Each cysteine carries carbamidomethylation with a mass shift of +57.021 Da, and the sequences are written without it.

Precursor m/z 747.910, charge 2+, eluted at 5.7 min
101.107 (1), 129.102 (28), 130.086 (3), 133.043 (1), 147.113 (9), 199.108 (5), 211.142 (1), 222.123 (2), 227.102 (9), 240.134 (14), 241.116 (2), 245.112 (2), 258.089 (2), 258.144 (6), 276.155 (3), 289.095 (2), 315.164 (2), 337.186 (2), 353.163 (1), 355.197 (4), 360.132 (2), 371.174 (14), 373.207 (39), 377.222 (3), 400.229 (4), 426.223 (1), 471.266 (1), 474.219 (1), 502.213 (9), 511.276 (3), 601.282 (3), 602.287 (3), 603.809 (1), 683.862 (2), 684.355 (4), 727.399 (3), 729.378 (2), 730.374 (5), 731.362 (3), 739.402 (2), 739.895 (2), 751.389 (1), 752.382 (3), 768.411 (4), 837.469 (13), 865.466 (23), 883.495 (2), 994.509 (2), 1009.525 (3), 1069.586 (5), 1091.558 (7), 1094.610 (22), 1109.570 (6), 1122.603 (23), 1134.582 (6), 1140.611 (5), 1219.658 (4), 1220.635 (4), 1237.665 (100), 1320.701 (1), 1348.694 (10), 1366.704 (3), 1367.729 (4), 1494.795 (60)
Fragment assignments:
y11: 1237.665
parent: 1494.795
y3: 373.207
y1-H2O: 129.102
b7: 865.466
b10: 1122.603
a10: 1094.610
b2-H2O: 240.134
a7: 837.469
b12: 1348.694
y1: 147.113
int(EP): 227.102
b2: 258.144
y9: 1069.586
int(EP-CO): 199.108
y10: 1140.611
b3: 355.197
b11: 1219.658
b6: 768.411
y11-NH3: 1220.635
y12: 1366.704
y2: 276.155
int(PAWR): 511.276
y7: 727.399
y1-NH3: 130.086
b9: 1009.525
y12 2+: 683.862
parent-NH3 2+: 739.402
y8: 883.495
b3-H2O: 337.186
b2-NH3: 241.116
b6-NH3: 751.389
a1: 101.107
int(IP): 211.142
a12: 1320.701
Top hit: KEPAWRPSGIPEK
ID confidence: very high, 99%
Calculated monoisotopic mass: 1493.7991 Da | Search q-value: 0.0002 | Stretches of unproven order: S8-G9

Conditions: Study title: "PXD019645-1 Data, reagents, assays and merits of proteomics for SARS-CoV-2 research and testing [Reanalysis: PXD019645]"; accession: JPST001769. Enzyme: trypsin. Source instrument: Orbitrap Fusion Lumos.